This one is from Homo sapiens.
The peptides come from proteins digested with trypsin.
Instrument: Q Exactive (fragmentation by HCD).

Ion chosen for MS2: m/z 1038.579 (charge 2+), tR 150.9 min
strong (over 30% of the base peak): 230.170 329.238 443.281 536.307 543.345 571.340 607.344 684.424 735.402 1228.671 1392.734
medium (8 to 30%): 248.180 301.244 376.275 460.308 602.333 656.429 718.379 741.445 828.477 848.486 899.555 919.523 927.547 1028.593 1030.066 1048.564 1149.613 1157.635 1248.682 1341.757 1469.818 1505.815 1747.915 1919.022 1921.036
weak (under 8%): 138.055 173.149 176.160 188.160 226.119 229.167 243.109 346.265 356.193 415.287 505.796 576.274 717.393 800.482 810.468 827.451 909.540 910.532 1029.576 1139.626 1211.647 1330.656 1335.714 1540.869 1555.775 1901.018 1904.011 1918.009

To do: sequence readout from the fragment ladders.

The precursor has m/z 1038.579 and charge 2+, which gives a neutral mass of 2075.143 Da.

y series | from C-terminus | start H2O + H+ (19.018):
y1 376.275: +357.257 = K(+229.16)
y2 536.307: +160.032 = C(+57.02)
y3 607.344: +71.037 = A
y4 735.402: +128.058 = Q
y5 848.486: +113.084 = L/I
y6 919.523: +71.037 = A
y7 1048.564: +129.041 = E
y8 1149.613: +101.049 = T
y9 1248.682: +99.069 = V
y10 1335.714: +87.032 = S
y11 1392.734: +57.020 = G
y12 1505.815: +113.081 = L/I
y14 1747.915: +242.100 = a gap that may be N + Q (this step gives no order)
From the end of the y ladder to the whole peptide (MH+): 328.24 = V with the terminal +229.16

b ladder, starting at 1.007 for a proton, read from the N-terminus:
b1 329.238: +328.231 = V with the terminal +229.16
b2 443.281: +114.043 = N
b3 571.340: +128.059 = Q
b4 684.424: +113.084 = L/I
b5 741.445: +57.021 = G
b6 828.477: +87.032 = S
b7 927.547: +99.070 = V
b8 1028.593: +101.046 = T
b9 1157.635: +129.042 = E
b10 1228.671: +71.036 = A
b11 1341.757: +113.086 = L/I
b12 1469.818: +128.061 = Q
From the final b ion to the whole peptide (MH+ minus water): 588.32 = an unresolved gap

Peptide match [TMT6plex]-VNQIGSVTEAIQAC[Carbamidomethyl]K[TMT6plex]; calc. mass 2075.145 Da. Telling L from I takes more than these masses.

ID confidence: almost certain
Assignments:
cleaved tag 230.170
int NQ 243.109
a1+ 301.244
b1+ 329.238
int NQI 356.193
y1+ 376.275
a2+ 415.287
b2+ 443.281
y2+ 536.307
a3+ 543.345
b3+ 571.340
y3+ 607.344
a4+ 656.429
b4+ 684.424
y4-H2O+ 717.393
y4-NH3+ 718.379
y4+ 735.402
b5+ 741.445
a6+ 800.482
b6-H2O+ 810.468
b6+ 828.477
y5+ 848.486
a7+ 899.555
b7-H2O+ 909.540
y6+ 919.523
b7+ 927.547
b8+ 1028.593
precursor-H2O++ 1029.576
precursor-NH3++ 1030.066
y7+ 1048.564
b9-H2O+ 1139.626
y8+ 1149.613
b9+ 1157.635
b10-NH3+ 1211.647
b10+ 1228.671
y9+ 1248.682
y10+ 1335.714
b11+ 1341.757
y11+ 1392.734
b12+ 1469.818
y12+ 1505.815
y14+ 1747.915